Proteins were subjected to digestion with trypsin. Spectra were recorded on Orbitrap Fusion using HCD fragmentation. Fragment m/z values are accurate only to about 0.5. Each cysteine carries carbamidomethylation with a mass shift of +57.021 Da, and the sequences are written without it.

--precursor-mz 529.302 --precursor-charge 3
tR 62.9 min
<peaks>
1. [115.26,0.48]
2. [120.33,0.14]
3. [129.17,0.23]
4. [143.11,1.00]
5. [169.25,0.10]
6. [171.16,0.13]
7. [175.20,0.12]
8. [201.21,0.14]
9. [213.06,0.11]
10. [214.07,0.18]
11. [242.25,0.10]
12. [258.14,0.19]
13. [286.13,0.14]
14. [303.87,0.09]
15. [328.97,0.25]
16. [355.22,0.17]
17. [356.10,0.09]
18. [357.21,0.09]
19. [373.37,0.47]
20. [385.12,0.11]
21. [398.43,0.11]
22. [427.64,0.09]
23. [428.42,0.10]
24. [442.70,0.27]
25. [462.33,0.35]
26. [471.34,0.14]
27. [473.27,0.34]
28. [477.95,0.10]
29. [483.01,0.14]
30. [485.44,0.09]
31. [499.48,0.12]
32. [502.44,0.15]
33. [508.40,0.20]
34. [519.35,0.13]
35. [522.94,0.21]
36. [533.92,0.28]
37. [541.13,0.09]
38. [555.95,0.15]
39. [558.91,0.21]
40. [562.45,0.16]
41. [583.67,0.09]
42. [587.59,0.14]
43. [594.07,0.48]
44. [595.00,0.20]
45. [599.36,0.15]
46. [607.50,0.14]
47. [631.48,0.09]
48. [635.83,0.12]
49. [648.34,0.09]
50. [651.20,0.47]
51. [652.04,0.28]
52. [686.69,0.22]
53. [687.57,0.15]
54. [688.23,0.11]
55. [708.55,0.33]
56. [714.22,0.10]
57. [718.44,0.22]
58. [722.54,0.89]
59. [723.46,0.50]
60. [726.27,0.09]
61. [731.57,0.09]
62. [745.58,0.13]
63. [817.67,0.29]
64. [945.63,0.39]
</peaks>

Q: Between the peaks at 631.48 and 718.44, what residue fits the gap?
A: The gap amounts to 86.96; the matching residue is serine (S) at residue mass 87.03.

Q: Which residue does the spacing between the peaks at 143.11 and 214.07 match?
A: The gap is 70.96, which matches alanine (A), residue mass 71.04.

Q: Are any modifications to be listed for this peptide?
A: Modifications to report: none.

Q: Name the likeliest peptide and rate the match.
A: AAAADAAVKVSETLLR
P(correct): 0.99
Also possible: none found

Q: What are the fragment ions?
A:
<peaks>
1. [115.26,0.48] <a2>
2. [120.33,0.14] <none>
3. [129.17,0.23] <none>
4. [143.11,1.00] <b2>
5. [169.25,0.10] <none>
6. [171.16,0.13] <none>
7. [175.20,0.12] <y1>
8. [201.21,0.14] <none>
9. [213.06,0.11] <none>
10. [214.07,0.18] <b3>
11. [242.25,0.10] <none>
12. [258.14,0.19] <none>
13. [286.13,0.14] <none>
14. [303.87,0.09] <none>
15. [328.97,0.25] <none>
16. [355.22,0.17] <none>
17. [356.10,0.09] <none>
18. [357.21,0.09] <none>
19. [373.37,0.47] <none>
20. [385.12,0.11] <none>
21. [398.43,0.11] <none>
22. [427.64,0.09] <none>
23. [428.42,0.10] <none>
24. [442.70,0.27] <none>
25. [462.33,0.35] <none>
26. [471.34,0.14] <b6>
27. [473.27,0.34] <y8++>
28. [477.95,0.10] <none>
29. [483.01,0.14] <none>
30. [485.44,0.09] <none>
31. [499.48,0.12] <none>
32. [502.44,0.15] <y4>
33. [508.40,0.20] <none>
34. [519.35,0.13] <none>
35. [522.94,0.21] <y9++>
36. [533.92,0.28] <b12-H2O++>
37. [541.13,0.09] <none>
38. [555.95,0.15] <none>
39. [558.91,0.21] <none>
40. [562.45,0.16] <none>
41. [583.67,0.09] <none>
42. [587.59,0.14] <none>
43. [594.07,0.48] <y11++>
44. [595.00,0.20] <none>
45. [599.36,0.15] <none>
46. [607.50,0.14] <none>
47. [631.48,0.09] <y5>
48. [635.83,0.12] <none>
49. [648.34,0.09] <none>
50. [651.20,0.47] <y12++>
51. [652.04,0.28] <none>
52. [686.69,0.22] <none>
53. [687.57,0.15] <none>
54. [688.23,0.11] <none>
55. [708.55,0.33] <none>
56. [714.22,0.10] <none>
57. [718.44,0.22] <y6>
58. [722.54,0.89] <y14++>
59. [723.46,0.50] <none>
60. [726.27,0.09] <none>
61. [731.57,0.09] <none>
62. [745.58,0.13] <none>
63. [817.67,0.29] <none>
64. [945.63,0.39] <y8>
</peaks>

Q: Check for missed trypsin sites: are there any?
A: Missed cleavages: 1; C-terminal to K9.

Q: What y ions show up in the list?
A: y1, y4, y5, y6, y8, y9, y11, y12 and y14.

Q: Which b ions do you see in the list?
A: b2, b3 and b6.